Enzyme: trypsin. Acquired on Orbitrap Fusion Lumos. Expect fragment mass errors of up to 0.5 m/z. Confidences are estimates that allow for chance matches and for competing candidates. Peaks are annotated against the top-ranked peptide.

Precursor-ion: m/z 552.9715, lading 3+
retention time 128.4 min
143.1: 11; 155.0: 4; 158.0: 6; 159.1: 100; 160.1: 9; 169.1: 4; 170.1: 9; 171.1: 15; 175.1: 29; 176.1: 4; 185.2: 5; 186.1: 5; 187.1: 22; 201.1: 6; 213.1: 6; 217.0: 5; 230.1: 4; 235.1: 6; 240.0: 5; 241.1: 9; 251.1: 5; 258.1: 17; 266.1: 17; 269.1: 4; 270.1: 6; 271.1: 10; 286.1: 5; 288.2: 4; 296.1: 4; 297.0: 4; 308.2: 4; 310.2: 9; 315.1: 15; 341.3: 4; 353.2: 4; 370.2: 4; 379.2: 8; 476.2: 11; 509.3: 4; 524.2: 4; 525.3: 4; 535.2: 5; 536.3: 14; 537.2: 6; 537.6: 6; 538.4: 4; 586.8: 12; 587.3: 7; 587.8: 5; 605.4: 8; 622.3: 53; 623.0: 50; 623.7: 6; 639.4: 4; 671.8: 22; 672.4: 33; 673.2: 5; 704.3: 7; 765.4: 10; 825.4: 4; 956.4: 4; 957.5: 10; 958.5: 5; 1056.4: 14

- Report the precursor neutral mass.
  1655.893 Da. Working: subtract the proton mass 1.00728 from the m/z, then multiply by 3.

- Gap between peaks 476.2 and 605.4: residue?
  It works out to 129.2, which fits glutamate (E) (residue mass 129.0).

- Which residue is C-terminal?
  Residue: arginine (R).

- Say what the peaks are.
  175.1 y1
288.2 y2
476.2 y4
605.4 y5
704.3 y6
586.8 y10^2+
622.3 y11^2+
671.8 y12^2+
765.4 y13^2+
315.1 b3
271.1 y2-NH3
957.5 y8-NH3
159.1 imm. W
958.5 y8-NH3 13C

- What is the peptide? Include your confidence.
    GAWVAVVNRVEGMLR | 99%

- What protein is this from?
  Outer membrane protein assembly factor BamD (bamD, P0AC04), residues 189 to 203.

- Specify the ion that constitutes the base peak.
  The m/z 159.1 peak is imm. W, meaning the immonium ion of tryptophan.

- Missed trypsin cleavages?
  Uncut after R9; total 1.

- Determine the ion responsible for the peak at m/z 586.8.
  Ion: y10^2+. m/z: 586.8. Corresponds to the last 10 residues (VVNRVEGMLR), charge 2+.